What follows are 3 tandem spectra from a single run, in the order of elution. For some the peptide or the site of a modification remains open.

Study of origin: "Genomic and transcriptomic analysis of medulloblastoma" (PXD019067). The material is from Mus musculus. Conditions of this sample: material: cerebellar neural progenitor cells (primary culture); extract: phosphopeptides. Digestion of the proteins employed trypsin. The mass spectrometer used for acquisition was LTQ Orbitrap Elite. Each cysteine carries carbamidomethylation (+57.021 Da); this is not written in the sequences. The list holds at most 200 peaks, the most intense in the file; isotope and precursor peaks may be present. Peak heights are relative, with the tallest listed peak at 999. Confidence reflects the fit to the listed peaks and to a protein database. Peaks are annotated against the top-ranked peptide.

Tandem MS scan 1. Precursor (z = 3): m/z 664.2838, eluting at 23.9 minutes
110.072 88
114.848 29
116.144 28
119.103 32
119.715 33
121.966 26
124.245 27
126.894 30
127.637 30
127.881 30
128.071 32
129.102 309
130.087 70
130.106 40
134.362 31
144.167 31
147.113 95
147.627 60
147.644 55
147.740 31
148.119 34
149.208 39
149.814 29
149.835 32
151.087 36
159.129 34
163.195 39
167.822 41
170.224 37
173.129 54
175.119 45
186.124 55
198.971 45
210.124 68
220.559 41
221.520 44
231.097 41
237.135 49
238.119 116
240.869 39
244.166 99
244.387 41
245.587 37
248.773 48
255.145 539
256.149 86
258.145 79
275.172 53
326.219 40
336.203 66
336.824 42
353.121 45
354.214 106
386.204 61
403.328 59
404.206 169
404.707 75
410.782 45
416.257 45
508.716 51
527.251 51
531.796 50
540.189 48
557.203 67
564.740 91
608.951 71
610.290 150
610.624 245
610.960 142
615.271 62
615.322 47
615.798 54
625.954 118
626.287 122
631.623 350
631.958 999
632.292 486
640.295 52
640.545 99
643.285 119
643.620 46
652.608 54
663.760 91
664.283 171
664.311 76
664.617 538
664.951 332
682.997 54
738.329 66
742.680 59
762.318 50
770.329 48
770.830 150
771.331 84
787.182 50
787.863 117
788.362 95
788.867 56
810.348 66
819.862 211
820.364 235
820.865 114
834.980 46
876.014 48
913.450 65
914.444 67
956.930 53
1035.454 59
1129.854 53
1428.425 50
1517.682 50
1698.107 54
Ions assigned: y1 +K at 147.113, y2 +Q at 275.172, y6²⁺ at 404.206, y12²⁺ at 770.329, y13²⁺ +V at 819.862, b3 +S[+79.9663]GK at 353.121, y1-H2O at 129.102, y1-NH3 at 130.087, y2-NH3 at 258.145, y3-H2O at 386.204, y12-CH4SO²⁺ at 738.329, y13-CH4SO²⁺ at 787.863, b3-H3PO4 at 255.145, b4-H3PO4 at 354.214, precursor-H3PO4³⁺ at 631.623, precursor³⁺ at 664.283, y1-H2O+i at 130.106, b3-H3PO4+i at 256.149, y6²⁺+i at 404.707, y13-CH4SO²⁺+i at 788.362, y13-CH4SO²⁺+2i at 788.867, y13²⁺+i at 820.364, y13²⁺+2i at 820.865
Top candidate: S[+79.9663]GKVTEEEEDM[+15.9949]KQEQK - 90%
Stretches of unproven order: S1-K3, T5-D10, M11-E14

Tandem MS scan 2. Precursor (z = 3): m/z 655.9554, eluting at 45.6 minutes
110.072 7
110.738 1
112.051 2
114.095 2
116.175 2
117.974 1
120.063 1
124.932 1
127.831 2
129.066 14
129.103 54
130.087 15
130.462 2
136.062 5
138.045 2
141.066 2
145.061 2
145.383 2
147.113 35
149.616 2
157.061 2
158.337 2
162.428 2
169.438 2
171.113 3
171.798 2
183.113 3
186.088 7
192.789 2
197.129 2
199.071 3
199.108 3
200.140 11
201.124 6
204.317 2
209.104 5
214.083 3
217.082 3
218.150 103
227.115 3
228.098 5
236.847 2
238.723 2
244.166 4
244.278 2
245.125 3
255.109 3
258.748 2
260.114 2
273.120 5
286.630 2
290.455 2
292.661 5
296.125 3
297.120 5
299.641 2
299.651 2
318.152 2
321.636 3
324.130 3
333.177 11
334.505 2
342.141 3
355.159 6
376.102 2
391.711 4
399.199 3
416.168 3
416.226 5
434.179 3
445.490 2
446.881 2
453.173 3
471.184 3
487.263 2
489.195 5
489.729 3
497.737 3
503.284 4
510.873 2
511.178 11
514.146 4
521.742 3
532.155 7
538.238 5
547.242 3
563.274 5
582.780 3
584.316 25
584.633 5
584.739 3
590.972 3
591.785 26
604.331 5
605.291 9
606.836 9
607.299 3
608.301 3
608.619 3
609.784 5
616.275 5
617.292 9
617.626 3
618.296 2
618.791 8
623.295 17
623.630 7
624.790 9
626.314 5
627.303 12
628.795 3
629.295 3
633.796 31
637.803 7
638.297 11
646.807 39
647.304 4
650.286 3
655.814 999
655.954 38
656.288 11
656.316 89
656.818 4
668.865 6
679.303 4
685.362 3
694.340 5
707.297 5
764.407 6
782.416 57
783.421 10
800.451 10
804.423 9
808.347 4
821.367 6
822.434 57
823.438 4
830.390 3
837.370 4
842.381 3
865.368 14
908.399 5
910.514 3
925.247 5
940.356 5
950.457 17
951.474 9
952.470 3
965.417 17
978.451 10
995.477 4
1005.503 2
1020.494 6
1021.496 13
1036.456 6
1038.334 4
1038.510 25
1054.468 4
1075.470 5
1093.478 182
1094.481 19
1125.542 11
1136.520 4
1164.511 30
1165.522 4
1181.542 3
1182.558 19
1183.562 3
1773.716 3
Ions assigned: y4 at 416.226, y5 +A at 487.263, y6 +P at 584.316, y6²⁺ at 292.661, y7 +T at 685.362, y8 +P at 782.416, y8²⁺ at 391.711, y9 +K at 910.514, y13²⁺ at 668.865, b2 +HA at 209.104, b3 +S[+79.9663] at 376.102, y2-NH3 at 245.125, y4-NH3 at 399.199, y8-H2O at 764.407, y16-H3PO4²⁺ at 830.390, b5-H3PO4 at 532.155, b8-H2O at 925.247, b9-H2O at 1038.334, b17-H2O at 1773.716, precursor-H3PO4³⁺ at 623.295, precursor³⁺ at 655.954, imm. H at 110.072, precursor-H3PO4³⁺+i at 623.630, precursor³⁺+i at 656.288, y8+i at 783.421
Top candidate: HAS[+79.9663]SS[+79.9663]PESLKPTPAPGSR - 45%; else HASS[+79.9663]S[+79.9663]PESLKPTPAPGSR - 35%; else HAS[+79.9663]S[+79.9663]SPESLKPTPAPGSR - 10%
The fragments leave the site open.

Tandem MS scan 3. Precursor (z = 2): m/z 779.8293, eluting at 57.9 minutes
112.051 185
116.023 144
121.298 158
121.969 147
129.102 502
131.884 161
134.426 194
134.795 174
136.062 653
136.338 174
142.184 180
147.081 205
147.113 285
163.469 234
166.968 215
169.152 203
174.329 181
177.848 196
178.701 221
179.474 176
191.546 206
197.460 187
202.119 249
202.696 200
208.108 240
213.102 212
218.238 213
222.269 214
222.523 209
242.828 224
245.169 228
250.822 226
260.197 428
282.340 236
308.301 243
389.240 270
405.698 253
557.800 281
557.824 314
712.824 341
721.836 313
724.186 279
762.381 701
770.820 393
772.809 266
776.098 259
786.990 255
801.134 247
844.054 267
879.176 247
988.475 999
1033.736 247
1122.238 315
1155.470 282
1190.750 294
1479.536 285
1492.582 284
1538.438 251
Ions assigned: y1 +K at 147.113, y2 +I at 260.197, y3 +E at 389.240, y7 at 762.381, y9 +PE at 988.475, y10 +S[+79.9663] at 1155.470, y1-H2O at 129.102, a2 at 202.119, precursor-H2O²⁺ at 770.820
Top candidate: QTSSS[+79.9663]PEGCGVEIK - 70%; else QTSS[+79.9663]SPEGCGVEIK - 10%; else QT[+79.9663]SSSPEGCGVEIK - 5%
The fragments leave the site open.